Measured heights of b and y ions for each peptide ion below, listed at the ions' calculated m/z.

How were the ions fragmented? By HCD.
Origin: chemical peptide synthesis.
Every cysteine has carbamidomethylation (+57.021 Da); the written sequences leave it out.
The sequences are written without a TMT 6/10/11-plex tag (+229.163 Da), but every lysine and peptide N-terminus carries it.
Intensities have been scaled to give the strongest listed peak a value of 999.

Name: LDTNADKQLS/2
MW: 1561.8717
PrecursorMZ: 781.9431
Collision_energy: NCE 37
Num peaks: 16
343.254 410 b1+
458.281 999 b2+
559.329 150 b3+
608.851 300 b7++
672.880 609 b8++
673.372 839 b4+
704.450 649 y4+
729.422 220 b9++
744.409 140 b5+
819.477 110 y5+
859.436 729 b6+
890.514 90 y6+
1004.557 80 y7+
1105.605 170 y8+
1220.632 120 y9+
1344.752 20 b8+

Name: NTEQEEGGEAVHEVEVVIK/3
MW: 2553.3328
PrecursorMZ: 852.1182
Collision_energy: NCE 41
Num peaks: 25
344.213 190 b1+
344.252 20 y4++
376.276 999 y1+
445.261 160 b2+
489.360 649 y2+
574.303 420 b3+
588.428 450 y3+
687.497 250 y4+
702.362 430 b4+
755.852 140 b12++
769.443 20 y12++
816.539 260 y5+
820.373 120 b13++
831.405 450 b5+
869.908 40 b14++
915.608 220 y6+
934.429 50 b15++
960.447 370 b6+
1017.469 150 b7+
1044.650 130 y7+
1074.490 220 b8+
1181.709 70 y8+
1203.533 529 b9+
1274.570 529 b10+
1373.638 260 b11+

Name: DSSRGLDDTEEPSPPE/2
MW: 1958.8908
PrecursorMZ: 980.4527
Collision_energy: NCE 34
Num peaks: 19
245.113 529 y2+
342.166 999 y3+
345.197 60 b1+
429.198 20 y4+
432.229 10 b2+
526.251 20 y5+
538.265 150 b8++
588.788 10 b9++
653.310 70 b10++
675.362 20 b4+
717.831 160 b11++
766.357 60 b12++
809.873 60 b13++
858.400 20 b14++
960.495 50 b7+
1075.522 60 b8+
1305.612 20 b10+
1434.655 50 b11+
1618.739 20 b13+

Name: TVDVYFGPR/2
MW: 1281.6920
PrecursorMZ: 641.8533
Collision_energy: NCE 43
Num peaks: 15
175.119 130 y1+
272.172 90 y2+
329.193 120 y3+
331.218 260 b1+
430.286 110 b2+
476.262 90 y4+
545.313 999 b3+
639.325 90 y5+
644.382 490 b4+
738.393 609 y6+
807.445 290 b5+
853.420 90 y7+
952.489 80 y8+
954.513 70 b6+
1011.535 40 b7+

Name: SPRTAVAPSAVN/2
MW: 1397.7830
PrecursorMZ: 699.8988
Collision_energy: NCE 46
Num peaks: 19
133.061 960 y1+
232.129 166 y2+
317.202 563 b1+
421.258 346 b6++
456.777 563 b7++
487.251 51 y5+
505.303 487 b8++
548.819 999 b9++
558.288 13 y6+
584.338 179 b10++
633.872 13 b11++
671.404 77 b4+
742.441 256 b5+
841.509 371 b6+
912.546 474 b7+
985.543 77 y10+
1082.595 90 y11+
1096.631 243 b9+
1167.668 64 b10+

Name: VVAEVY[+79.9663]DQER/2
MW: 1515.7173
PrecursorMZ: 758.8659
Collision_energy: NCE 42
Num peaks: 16
175.119 949 y1+
304.162 190 y2+
329.239 999 b1+
428.307 519 b2+
432.220 939 y3+
499.344 330 b3+
547.247 60 y4+
628.387 599 b4+
727.455 210 b5+
790.277 30 y5+
889.345 60 y6+
970.485 20 b6+
1085.512 50 b7+
1089.425 50 y8+
1188.493 70 y9+
1342.613 30 b9+

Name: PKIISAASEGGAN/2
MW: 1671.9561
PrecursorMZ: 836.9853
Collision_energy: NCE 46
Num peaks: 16
133.061 999 y1+
204.098 179 y2+
261.119 30 y3+
318.141 30 y4+
327.223 15 b1+
534.863 835 b6++
570.381 477 b7++
613.897 194 b8++
678.419 60 b9++
684.481 701 b2+
706.929 60 b10++
797.565 373 b3+
910.649 179 b4+
997.681 164 b5+
1068.718 75 b6+
1139.755 45 b7+

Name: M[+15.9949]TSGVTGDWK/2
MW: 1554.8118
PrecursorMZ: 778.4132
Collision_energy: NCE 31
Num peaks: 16
376.276 140 y1+
377.206 130 b1+
478.253 50 b2+
562.355 999 y2+
565.285 20 b3+
622.307 20 b4+
721.375 70 b5+
734.403 140 y4+
822.423 30 b6+
835.451 180 y5+
879.444 20 b7+
934.520 20 y6+
991.541 100 y7+
994.471 420 b8+
1078.573 190 y8+
1179.621 180 y9+

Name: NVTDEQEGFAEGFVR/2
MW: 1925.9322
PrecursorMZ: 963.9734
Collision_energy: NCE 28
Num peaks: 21
175.119 300 y1+
344.213 330 b1+
443.282 400 b2+
478.277 549 y4+
544.329 220 b3+
607.320 90 y5+
659.356 999 b4+
678.357 80 y6+
788.399 250 b5+
882.447 340 y8+
916.457 110 b6+
1045.500 320 b7+
1102.521 120 b8+
1139.548 220 y10+
1249.590 200 b9+
1268.591 669 y11+
1320.627 140 b10+
1383.618 170 y12+
1449.670 220 b11+
1484.665 350 y13+
1583.734 110 y14+

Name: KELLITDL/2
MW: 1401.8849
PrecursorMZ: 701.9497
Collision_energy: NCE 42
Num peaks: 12
132.102 37 y1+
247.129 86 y2+
348.177 25 y3+
471.823 999 b4++
528.365 222 b5++
578.889 49 b6++
587.428 62 b1+
636.402 173 b7++
716.471 123 b2+
829.555 123 b3+
942.639 99 b4+
1055.723 12 b5+

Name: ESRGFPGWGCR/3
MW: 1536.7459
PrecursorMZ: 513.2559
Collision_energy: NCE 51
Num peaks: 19
175.119 999 y1+
301.677 330 b3++
330.187 130 b4++
335.150 110 y2+
359.213 819 b1+
366.666 30 y6++
392.171 380 y3+
403.722 140 b5++
446.245 400 b2+
452.248 80 b6++
480.759 140 b7++
578.250 280 y4+
590.277 40 y10++
635.272 799 y5+
659.367 40 b4+
732.325 619 y6+
879.393 60 y7+
936.414 160 y8+
960.510 70 b7+

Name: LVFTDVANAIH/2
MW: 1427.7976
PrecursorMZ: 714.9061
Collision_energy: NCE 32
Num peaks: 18
156.077 999 y1+
269.161 180 y2+
340.198 50 y3+
343.254 70 b1+
442.323 90 b2+
454.241 30 y4+
525.278 20 y5+
589.391 60 b3+
624.346 40 y6+
690.439 40 b4+
805.466 300 b5+
904.534 140 b6+
975.571 140 b7+
987.489 10 y9+
1086.558 20 y10+
1089.614 130 b8+
1160.651 280 b9+
1273.735 170 b10+

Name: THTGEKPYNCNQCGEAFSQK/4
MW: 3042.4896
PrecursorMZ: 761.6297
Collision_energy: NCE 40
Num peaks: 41
234.642 20 b2++
252.671 20 y2++
285.166 40 b3++
296.187 30 y3++
313.677 30 b4++
331.218 120 b1+
371.554 90 b6+++
376.276 619 y1+
378.198 60 b5++
403.905 20 b7+++
458.259 30 b8+++
468.277 170 b2+
496.273 90 b9+++
504.334 380 y2+
549.617 50 b10+++
556.827 999 b6++
569.324 60 b3+
587.631 120 b11+++
591.366 949 y3+
605.353 40 b7++
626.346 40 b4+
630.317 100 b12+++
642.316 30 y9++
683.661 10 b13+++
686.885 210 b8++
738.435 529 y4+
743.906 320 b9++
745.682 10 b15+++
755.389 150 b5+
809.472 310 y5+
823.922 80 b10++
880.943 290 b11++
938.514 60 y6+
944.972 160 b12++
995.536 160 y7+
1024.988 20 b13++
1053.499 40 b14++
1112.646 60 b6+
1118.020 60 b15++
1153.538 10 b16++
1155.567 70 y8+